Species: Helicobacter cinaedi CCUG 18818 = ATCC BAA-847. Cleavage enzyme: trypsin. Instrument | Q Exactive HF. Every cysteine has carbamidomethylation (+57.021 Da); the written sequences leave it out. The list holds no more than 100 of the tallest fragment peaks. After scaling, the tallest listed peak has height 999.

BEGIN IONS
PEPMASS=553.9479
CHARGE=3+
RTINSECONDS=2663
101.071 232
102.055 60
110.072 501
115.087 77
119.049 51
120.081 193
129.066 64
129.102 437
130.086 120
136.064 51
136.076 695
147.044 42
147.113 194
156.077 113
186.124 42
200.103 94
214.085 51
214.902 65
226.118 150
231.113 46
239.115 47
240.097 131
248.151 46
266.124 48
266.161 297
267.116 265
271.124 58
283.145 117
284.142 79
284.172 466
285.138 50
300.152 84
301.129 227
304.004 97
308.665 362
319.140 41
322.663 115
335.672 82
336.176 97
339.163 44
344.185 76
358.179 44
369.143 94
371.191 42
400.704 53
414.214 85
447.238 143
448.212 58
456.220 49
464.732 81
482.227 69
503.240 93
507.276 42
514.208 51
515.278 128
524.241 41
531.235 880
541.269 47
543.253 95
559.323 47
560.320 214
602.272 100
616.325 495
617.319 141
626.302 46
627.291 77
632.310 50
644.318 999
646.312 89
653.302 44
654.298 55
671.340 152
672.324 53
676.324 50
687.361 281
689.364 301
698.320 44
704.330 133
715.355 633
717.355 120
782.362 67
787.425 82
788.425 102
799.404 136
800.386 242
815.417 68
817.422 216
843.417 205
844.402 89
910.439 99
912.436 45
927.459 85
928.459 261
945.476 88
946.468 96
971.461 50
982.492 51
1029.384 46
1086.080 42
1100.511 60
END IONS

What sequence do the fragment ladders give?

The precursor sits at m/z 553.9479 with charge 3+, so the neutral mass is 1658.822 Da.

Series: y; read from: C-terminus; start: water plus a proton (19.018):
y1 147.113: +128.095 = K
y2 284.172: +137.059 = H
y3 447.238: +163.066 = Y
y4 560.320: +113.082 = L/I
y5 689.364: +129.044 = E
y6 817.422: +128.058 = Q
y7 945.476: +128.054 = Q
Last y ion to MH+: 714.35 = an unassigned stretch

b series from the N-terminal end, starting value H+ (1.007):
b(n) 531.235: +530.228 = an unassigned stretch
b(n) 644.318: +113.083 = L/I
b(n) 715.355: +71.037 = A
b(n) 843.417: +128.062 = Q
b(n) 971.461: +128.044 = Q
b(n) 1100.511: +129.050 = E

So far the sequence reads [gap 530.228]LAQQELYHK, with masses in place of the unread parts. Each L may be isoleucine.

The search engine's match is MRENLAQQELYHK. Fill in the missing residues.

530.228 = MREN (calculated 530.227)
Its calculated mass is 1658.820 Da, and the precursor gives 1658.822.

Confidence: high
Fragment assignments:
101.071 Q immonium
102.055 E immonium
110.072 H immonium
129.102 y1-H2O
130.086 y1-NH3
136.064 b2-NH3(2+)
136.076 Y immonium
147.113 y1
200.103 int. AQ
266.124 b4(2+)
266.161 y2-H2O
271.124 b2-NH3
284.172 y2
301.129 int. YH
322.663 b5(2+)
336.176 y5-H2O(2+)
358.179 b6(2+)
371.191 int. QEL
400.704 y6-NH3(2+)
414.214 int. LYH
447.238 y3
464.732 y7-NH3(2+)
503.240 a4
514.208 b4-NH3
531.235 b4
543.253 int. ELYH
560.320 y4
616.325 a5
626.302 b5-H2O
627.291 b5-NH3
644.318 b5
687.361 a6
689.364 y5
698.320 b6-NH3
715.355 b6
799.404 y6-H2O
800.386 y6-NH3
815.417 a7
817.422 y6
843.417 b7
927.459 y7-H2O
928.459 y7-NH3
945.476 y7
971.461 b8
1100.511 b9